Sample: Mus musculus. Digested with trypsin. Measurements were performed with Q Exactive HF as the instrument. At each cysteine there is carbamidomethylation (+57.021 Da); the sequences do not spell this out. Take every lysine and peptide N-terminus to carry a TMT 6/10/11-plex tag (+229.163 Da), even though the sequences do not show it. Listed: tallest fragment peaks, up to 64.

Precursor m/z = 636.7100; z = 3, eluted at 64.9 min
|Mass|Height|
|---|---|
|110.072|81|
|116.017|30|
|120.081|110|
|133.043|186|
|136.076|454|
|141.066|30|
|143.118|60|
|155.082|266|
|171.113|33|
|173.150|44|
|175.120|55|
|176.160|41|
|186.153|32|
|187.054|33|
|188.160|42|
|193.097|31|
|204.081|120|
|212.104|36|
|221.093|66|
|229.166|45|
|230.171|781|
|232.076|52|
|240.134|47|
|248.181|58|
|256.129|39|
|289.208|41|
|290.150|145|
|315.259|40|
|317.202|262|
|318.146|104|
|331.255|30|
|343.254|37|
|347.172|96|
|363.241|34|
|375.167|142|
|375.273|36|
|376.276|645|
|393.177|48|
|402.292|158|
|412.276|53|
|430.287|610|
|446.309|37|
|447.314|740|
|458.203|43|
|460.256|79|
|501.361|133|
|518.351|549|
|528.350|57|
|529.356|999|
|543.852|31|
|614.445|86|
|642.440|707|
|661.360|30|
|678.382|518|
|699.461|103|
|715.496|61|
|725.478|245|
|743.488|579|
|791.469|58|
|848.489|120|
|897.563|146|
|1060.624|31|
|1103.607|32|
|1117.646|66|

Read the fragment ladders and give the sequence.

The precursor appears at m/z 636.7100 with charge 3+; its neutral mass is 1907.108 Da.

y series | from C-terminus | start H2O + H+ (19.018):
y1 376.276: +357.258 = K(+229.16)
y2 447.314: +71.038 = A
y3 518.351: +71.037 = A
y4 678.382: +160.031 = C(+57.02)
y5 791.469: +113.087 = L/I
y6 848.489: +57.020 = G
MH+ minus the last y ion: 1059.63 = residues not identified by this step

Starting from a proton (1.007), the b series reads from the N-terminus:
b1 317.202: +316.195 = S with the terminal +229.16
b2 430.287: +113.085 = L/I
b3 529.356: +99.069 = V
b4 642.440: +113.084 = L/I
b5 743.488: +101.048 = T
b7 897.563: +154.075 = a gap that may be G + P (this step gives no order)
b8 1060.624: +163.061 = Y
b9 1117.646: +57.022 = G

Sequence with mass gaps: SLVLT[154.075]YGLCAAK. Mass does not tell L from I, so L stands for either.

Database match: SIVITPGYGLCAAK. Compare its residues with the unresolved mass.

PG accounts for the 154.075 gap (calc. 154.074).
The whole peptide comes to 1907.096 Da, against 1907.108 measured.

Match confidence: 0.99
Annotation: y1 (376.276), y2 (447.314), y3 (518.351), y4 (678.382), y5 (791.469), y6 (848.489), b1 (317.202), b2 (430.287), b3 (529.356), b4 (642.440), b5 (743.488), b7 (897.563), b8 (1060.624), b9 (1117.646), y4-NH3 (661.360), b2-H2O (412.276), b5-H2O (725.478), a1 (289.208), a2 (402.292), a3 (501.361), a4 (614.445), a5 (715.496), internal GL-CO (143.118), internal PG (155.082), internal GL (171.113), internal GY-CO (193.097), internal CA-CO (204.081), internal GY (221.093), internal CA (232.076), internal TPG (256.129), internal PGY (318.146), internal PGYG (375.167), immonium C(cam) (133.043), immonium Y (136.076), intact tag (230.171)